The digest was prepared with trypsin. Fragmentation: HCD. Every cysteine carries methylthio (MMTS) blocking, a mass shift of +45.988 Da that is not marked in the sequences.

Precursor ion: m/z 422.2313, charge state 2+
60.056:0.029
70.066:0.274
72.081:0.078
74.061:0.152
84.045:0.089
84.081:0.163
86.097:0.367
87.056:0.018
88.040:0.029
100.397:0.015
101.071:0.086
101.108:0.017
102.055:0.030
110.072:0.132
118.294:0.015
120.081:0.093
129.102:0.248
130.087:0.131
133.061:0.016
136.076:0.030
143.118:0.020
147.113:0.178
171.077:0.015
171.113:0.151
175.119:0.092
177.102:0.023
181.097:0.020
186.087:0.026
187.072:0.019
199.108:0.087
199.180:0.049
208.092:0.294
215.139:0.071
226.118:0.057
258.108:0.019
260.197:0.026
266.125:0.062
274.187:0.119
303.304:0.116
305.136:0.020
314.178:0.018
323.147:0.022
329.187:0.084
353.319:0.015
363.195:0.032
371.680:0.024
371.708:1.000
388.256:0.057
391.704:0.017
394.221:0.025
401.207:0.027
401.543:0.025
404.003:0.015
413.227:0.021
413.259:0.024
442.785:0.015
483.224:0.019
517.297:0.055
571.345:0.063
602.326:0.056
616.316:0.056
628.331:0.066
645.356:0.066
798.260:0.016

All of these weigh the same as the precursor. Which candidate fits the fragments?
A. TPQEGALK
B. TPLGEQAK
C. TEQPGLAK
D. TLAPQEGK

Answer A: TPQEGALK. Ion matches (b and y): 7 for A, 4 for B, 3 for C and 3 for D.

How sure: very high, 99%
Peak assignments: 147.113 is y_1, 260.197 is y_2, 388.256 is y_4, 517.297 is y_5, 645.356 is y_6, 371.708 is y_7^2+, 199.108 is b_2, 129.102 is y_1-18, 130.087 is y_1-17, 628.331 is y_6-17, 314.178 is y_6-18^2+, 363.195 is y_7-17^2+, 181.097 is b_2-18, 74.061 is a_1, 171.113 is a_2, 413.227 is parent-18^2+, 187.072 is EG internal, 226.118 is PQ internal, 258.108 is QE internal, 70.066 is immonium P, 84.045 is immonium E-18, 84.081 is immonium K-17, 86.097 is immonium L/I, 101.071 is immonium Q, 101.108 is immonium K, 102.055 is immonium E